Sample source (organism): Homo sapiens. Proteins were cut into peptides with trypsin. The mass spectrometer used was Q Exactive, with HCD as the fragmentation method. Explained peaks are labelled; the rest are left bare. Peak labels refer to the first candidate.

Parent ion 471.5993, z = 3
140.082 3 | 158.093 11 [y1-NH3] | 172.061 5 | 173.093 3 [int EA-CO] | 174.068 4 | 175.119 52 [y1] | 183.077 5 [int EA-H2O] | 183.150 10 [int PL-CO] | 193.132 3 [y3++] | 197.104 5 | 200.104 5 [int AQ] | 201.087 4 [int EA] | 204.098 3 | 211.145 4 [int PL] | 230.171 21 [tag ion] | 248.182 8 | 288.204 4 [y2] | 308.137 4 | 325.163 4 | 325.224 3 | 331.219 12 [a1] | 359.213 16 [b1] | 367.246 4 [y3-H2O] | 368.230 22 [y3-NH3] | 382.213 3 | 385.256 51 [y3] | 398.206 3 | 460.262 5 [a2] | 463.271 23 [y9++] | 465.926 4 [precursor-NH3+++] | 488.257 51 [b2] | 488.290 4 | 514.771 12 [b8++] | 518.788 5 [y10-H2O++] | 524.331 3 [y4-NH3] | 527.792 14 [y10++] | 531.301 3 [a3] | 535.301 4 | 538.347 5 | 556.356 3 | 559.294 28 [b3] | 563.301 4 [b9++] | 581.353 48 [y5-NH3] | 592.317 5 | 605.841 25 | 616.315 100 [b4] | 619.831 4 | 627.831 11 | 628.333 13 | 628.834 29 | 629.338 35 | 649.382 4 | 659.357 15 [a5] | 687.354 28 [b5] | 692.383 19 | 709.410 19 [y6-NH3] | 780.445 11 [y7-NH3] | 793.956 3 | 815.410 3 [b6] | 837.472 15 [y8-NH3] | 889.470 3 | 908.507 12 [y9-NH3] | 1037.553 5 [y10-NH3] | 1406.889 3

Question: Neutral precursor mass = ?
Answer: The neutral mass is 1411.776 Da, from (m/z − 1.00728) × 3.

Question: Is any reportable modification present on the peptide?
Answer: Yes, specifically a TMT 6/10/11-plex tag on the N-terminus.

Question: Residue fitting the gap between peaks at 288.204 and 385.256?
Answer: They sit 97.052 apart, and that matches proline (P) (residue mass 97.053).

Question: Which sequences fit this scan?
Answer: [TMT6plex]-EEAGAQGRPLR
Chance of being right: 99%